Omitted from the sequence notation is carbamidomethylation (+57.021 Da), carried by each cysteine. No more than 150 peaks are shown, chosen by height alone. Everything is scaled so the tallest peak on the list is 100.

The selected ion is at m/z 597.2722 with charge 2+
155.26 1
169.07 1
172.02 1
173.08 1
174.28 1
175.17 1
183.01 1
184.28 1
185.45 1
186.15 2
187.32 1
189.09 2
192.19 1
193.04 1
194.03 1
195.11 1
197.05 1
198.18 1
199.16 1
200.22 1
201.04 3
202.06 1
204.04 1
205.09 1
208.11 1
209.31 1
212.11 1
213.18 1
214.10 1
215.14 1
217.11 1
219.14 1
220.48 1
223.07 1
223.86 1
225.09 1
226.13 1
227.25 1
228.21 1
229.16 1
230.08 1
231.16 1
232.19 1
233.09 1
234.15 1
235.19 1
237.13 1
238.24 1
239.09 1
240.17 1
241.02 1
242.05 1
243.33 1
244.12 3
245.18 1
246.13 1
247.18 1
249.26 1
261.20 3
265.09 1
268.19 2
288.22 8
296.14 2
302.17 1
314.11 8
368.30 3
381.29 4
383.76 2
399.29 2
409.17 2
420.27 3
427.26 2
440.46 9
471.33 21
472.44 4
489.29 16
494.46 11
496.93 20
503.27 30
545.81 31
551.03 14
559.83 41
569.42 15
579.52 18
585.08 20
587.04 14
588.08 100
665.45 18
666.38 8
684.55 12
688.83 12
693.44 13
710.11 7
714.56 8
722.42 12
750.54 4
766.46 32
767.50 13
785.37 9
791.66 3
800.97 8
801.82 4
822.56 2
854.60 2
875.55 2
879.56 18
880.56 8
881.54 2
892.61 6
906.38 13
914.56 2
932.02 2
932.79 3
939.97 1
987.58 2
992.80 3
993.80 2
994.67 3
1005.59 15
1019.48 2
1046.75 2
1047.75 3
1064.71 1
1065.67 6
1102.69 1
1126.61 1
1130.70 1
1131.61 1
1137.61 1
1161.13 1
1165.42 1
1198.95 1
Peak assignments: 288.22 y2 +LR, 314.11 y5++ +SHD, 684.55 y6 +G, 785.37 y7 +T, 1005.59 y9 +GY, 503.27 y9++, 409.17 b4, 906.38 b9, 1019.48 b10 +L, 494.46 y9-H2O++, 559.83 y10-H2O++, 381.29 a4, 588.08 parent-H2O++
Best match: GMGYTGSHDLR
Match confidence: 0.99
Formula: C49H76N16O17S
Explained intensity: 37%
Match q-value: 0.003
Protein: Inosine-5'-monophosphate dehydrogenase (guaB, P65169)
Residues: 443-453
Neutral mass: 1192.530 Da
Termini: one end was not made by the enzyme
Order not fixed by the main ion series: G1-M2, G3-Y4, S7-D9

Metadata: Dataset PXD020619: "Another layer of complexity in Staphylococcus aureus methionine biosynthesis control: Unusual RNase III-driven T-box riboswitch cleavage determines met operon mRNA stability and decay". Sample source (organism): Staphylococcus aureus subsp. aureus str. Newman. Digested with trypsin. Fragment m/z values are accurate only to about 0.5.